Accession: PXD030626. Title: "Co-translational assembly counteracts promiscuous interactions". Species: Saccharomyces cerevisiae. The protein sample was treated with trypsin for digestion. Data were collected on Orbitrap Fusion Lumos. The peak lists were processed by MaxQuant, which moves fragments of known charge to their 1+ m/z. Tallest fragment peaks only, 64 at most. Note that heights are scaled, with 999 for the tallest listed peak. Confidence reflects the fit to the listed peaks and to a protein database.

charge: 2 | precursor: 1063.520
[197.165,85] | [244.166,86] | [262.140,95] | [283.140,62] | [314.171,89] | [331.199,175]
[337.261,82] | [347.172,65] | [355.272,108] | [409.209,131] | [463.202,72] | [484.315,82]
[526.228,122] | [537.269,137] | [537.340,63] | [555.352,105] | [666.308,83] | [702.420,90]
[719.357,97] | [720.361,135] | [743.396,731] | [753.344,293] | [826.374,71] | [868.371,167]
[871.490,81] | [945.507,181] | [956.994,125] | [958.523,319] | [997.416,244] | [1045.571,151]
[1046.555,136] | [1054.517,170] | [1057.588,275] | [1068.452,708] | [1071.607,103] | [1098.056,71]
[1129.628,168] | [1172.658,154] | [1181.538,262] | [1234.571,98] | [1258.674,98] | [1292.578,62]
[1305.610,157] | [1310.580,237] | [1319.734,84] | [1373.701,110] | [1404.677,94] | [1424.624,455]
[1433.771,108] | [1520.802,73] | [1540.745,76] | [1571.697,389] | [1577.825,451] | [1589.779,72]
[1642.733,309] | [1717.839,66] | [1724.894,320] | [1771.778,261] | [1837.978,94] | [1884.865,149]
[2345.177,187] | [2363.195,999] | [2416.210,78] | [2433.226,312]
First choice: KLIEAFNEIAEDSEQFDK [almost certain]
Mods: none
Chemical formula: C94H144N22O34
Intensity explained: 47%
Protein's organism: Saccharomyces cerevisiae
Measured neutral mass: 2125.025 Da
Residues the ladder does not order: K1-L2, D17-K18
Peak labels: y2+ at 262.140, int(IEA) at 314.171, b3-H2O+ at 337.261, b3+ at 355.272, y3+ at 409.209, b4+ at 484.315, y4+ at 537.269, b5-H2O+ at 537.340, b5+ at 555.352, y5+ at 666.308, b6+ at 702.420, y6+ at 753.344, y7+ at 868.371, b8+ at 945.507, y8+ at 997.416, prec-H2O++ at 1054.517, y9+ at 1068.452, b10+ at 1129.628, y10+ at 1181.538, b11+ at 1258.674, y11-H2O+ at 1292.578, y11+ at 1310.580, b12+ at 1373.701, y12+ at 1424.624, y13+ at 1571.697, b14+ at 1589.779, y14+ at 1642.733, b15+ at 1717.839, y15+ at 1771.778, y16+ at 1884.865